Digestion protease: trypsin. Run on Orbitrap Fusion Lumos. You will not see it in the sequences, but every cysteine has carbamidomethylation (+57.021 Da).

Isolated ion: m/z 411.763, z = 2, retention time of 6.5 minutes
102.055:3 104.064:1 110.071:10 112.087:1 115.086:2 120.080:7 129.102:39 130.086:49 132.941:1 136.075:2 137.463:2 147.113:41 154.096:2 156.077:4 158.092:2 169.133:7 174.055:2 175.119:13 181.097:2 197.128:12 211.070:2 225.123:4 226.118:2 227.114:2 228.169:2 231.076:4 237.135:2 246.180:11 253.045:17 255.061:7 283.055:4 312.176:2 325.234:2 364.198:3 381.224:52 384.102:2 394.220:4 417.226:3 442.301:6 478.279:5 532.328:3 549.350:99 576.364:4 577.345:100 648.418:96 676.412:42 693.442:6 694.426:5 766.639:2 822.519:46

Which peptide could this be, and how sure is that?
[-17.0265]-QLRPVVK
Certainty: 0.98

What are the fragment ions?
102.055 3 unknown
104.064 1 unknown
110.071 10 unknown
112.087 1 Imm-R-NH3
115.086 2 unknown
120.080 7 unknown
129.102 39 y1-H2O
130.086 49 y1-NH3
132.941 1 unknown
136.075 2 unknown
137.463 2 unknown
147.113 41 y1
154.096 2 unknown
156.077 4 unknown
158.092 2 unknown
169.133 7 unknown
174.055 2 unknown
175.119 13 unknown
181.097 2 unknown
197.128 12 a2
211.070 2 unknown
225.123 4 b2
226.118 2 unknown
227.114 2 unknown
228.169 2 y2-H2O
231.076 4 unknown
237.135 2 unknown
246.180 11 y2
253.045 17 unknown
255.061 7 unknown
283.055 4 unknown
312.176 2 unknown
325.234 2 unknown
364.198 3 b3-NH3
381.224 52 b3
384.102 2 unknown
394.220 4 unknown
417.226 3 unknown
442.301 6 y4
478.279 5 b4
532.328 3 unknown
549.350 99 a5
576.364 4 unknown
577.345 100 b5
648.418 96 a6
676.412 42 b6
693.442 6 unknown
694.426 5 unknown
766.639 2 unknown
822.519 46 p

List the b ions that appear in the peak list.
b2, b3, b4, b5 and b6.

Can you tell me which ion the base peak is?
m/z: 577.345 | Ion: b5 | Description: the first 5 residues (QLRPV), charge 1+

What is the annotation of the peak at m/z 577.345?
The ion observed at m/z 577.345 is b5. It represents the first 5 residues (QLRPV), charge 1+.

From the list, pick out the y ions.
y1, y2 and y4.